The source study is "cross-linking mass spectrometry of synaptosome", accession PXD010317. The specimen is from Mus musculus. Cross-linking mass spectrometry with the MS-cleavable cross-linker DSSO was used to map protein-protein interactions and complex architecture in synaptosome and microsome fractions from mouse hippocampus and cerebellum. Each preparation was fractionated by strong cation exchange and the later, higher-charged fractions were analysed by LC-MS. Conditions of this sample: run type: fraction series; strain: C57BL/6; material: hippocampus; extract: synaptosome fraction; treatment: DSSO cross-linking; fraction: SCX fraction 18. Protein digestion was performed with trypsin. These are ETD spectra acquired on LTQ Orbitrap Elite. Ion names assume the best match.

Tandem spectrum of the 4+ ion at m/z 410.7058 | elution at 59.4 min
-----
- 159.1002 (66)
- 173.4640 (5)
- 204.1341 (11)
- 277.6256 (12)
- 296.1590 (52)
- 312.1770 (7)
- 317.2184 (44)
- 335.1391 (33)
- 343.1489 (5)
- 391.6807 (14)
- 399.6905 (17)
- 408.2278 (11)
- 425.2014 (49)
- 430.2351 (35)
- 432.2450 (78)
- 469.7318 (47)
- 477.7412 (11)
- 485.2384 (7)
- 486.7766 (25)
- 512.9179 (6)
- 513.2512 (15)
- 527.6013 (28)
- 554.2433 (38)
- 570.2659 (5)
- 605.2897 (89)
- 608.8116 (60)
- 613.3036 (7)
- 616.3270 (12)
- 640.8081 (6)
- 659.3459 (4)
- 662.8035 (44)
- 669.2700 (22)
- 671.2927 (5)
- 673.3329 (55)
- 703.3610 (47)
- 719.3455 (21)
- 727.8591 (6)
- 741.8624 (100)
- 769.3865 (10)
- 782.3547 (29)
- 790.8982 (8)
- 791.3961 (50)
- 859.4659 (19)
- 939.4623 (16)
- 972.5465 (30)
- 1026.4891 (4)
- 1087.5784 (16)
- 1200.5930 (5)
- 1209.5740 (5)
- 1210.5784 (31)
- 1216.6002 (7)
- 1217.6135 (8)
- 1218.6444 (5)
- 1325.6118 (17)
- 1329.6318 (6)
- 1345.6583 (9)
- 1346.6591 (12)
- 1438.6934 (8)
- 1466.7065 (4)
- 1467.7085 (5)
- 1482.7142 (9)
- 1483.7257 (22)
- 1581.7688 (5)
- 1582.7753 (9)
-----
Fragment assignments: z1 (159.10), c2 (204.13), z4 2+ (277.63), z2 (296.16), y2 (312.18), c3 (317.22), z5 2+ (335.14), z6 2+ (391.68), z3 (425.20), c8 2+ (430.24), c4 (432.25), z7 2+ (469.73), c9 2+ (486.78), z13 3+ (512.92), z8 2+ (513.25), z4 (554.24), y4 (570.27), z10 2+ (605.29), c11 2+ (608.81), c6 (616.33), z11 2+ (662.80), z5 (669.27), c12 2+ (673.33), c7 (703.36), z12 2+ (719.35), c13 2+ (741.86), z6 (782.35), c8 (859.47), z7+H (939.46), c9 (972.55), z8+H (1026.49), c10 (1087.58), z10 (1209.57), z10+H (1210.58), z11+H (1325.61), c12 (1345.66), c12 iso1 (1346.66), z12+H (1438.69), c13 (1482.71)
Potential peptides:
1) SVLDSPSRLDEEHR (confidence 99%)
Formula: C67H110N22O26; Monoisotopic mass: 1638.7962 Da; Matched intensity: 82%; Bonds covered: 12 of 13; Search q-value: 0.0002; Source protein: Dystrobrevin (Dtnb, G3UXK0); Residues: 360-373; Protein's organism: Mus musculus; Observed mass: 1638.794 Da; Order taken from the database: S5-P6